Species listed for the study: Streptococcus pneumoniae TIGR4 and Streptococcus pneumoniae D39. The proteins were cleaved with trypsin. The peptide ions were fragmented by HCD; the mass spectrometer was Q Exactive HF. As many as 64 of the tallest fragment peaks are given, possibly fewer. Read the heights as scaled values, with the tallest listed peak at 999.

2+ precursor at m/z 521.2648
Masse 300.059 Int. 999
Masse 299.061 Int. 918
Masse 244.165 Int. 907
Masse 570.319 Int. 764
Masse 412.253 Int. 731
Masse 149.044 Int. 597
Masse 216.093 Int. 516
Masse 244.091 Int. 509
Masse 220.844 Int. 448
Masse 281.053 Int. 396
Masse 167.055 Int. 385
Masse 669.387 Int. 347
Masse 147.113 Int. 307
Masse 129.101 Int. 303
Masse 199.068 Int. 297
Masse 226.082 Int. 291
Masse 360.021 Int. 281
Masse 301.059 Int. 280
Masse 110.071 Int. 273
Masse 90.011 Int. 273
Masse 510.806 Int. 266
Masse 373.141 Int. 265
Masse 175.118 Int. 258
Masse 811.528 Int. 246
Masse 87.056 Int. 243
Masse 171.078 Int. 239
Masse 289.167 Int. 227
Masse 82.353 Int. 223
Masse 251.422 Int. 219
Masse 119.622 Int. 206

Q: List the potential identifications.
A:
#1 NEEVSAPAPK - 99%

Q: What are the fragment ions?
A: y1 +K (147.11); y2 +P (244.17); y4 +PA (412.25); y6 +SA (570.32); y7 +V (669.39); b2 +NE (244.09); b3 +E (373.14); y1-H2O (129.10); b2-H2O (226.08); a1 (87.06); a2 (216.09)

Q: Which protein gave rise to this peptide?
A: Cystathionine gamma-synthase (SPD_1350, A0A0H2ZMG8, Streptococcus pneumoniae), residues 159 to 168.

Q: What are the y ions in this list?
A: y1, y2, y4, y6 and y7.

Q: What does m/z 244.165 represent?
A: mz=244.165; ion=y2; description=the last 2 residues (PK), charge 1+